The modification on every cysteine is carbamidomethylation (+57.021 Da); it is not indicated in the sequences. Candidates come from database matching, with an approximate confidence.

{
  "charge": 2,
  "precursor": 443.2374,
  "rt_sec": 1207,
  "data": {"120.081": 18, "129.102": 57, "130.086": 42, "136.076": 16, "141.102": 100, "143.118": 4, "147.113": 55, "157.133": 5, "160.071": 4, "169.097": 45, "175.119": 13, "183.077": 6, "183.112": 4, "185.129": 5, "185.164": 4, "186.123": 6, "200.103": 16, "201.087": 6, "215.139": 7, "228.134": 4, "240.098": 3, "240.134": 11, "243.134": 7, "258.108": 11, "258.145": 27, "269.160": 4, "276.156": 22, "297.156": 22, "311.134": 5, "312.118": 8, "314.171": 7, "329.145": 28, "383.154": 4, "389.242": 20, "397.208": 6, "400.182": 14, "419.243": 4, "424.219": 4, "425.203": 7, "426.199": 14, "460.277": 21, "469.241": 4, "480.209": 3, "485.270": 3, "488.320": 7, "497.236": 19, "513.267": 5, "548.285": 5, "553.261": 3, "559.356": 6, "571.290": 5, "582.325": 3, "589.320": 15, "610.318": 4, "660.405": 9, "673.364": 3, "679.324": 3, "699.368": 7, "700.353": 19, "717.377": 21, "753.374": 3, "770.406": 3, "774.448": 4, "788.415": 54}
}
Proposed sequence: PAQEALEK (0.99)
Mods: none
Molecular formula: C38H64N10O14
Calculated monoisotopic mass: 884.4603 Da
Explained intensity: 80%
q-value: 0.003
Peptide ends: one end was not made by the enzyme
Residues the ladder does not order: none
What each peak is: 147.113 = y1, 276.156 = y2, 389.242 = y3, 460.277 = y4, 589.320 = y5, 717.377 = y6, 788.415 = y7, 169.097 = b2, 297.156 = b3, 426.199 = b4, 497.236 = b5, 610.318 = b6, 129.102 = y1-H2O, 130.086 = y1-NH3, 258.145 = y2-H2O, 699.368 = y6-H2O, 700.353 = y6-NH3, 770.406 = y7-H2O, 480.209 = b5-NH3, 141.102 = a2, 269.160 = a3, 469.241 = a5, 582.325 = a6, 157.133 = int. AL-CO, 183.077 = int. EA-H2O, 185.129 = int. AL, 200.103 = int. AQ, 201.087 = int. EA, 215.139 = int. LE-CO, 240.098 = int. QE-H2O, 243.134 = int. LE, 258.108 = int. QE, 311.134 = int. AQE-H2O, 314.171 = int. EAL, 329.145 = int. AQE, 400.182 = int. AQEA

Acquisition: The digest was prepared with trypsin. These are HCD spectra acquired on Q Exactive HF.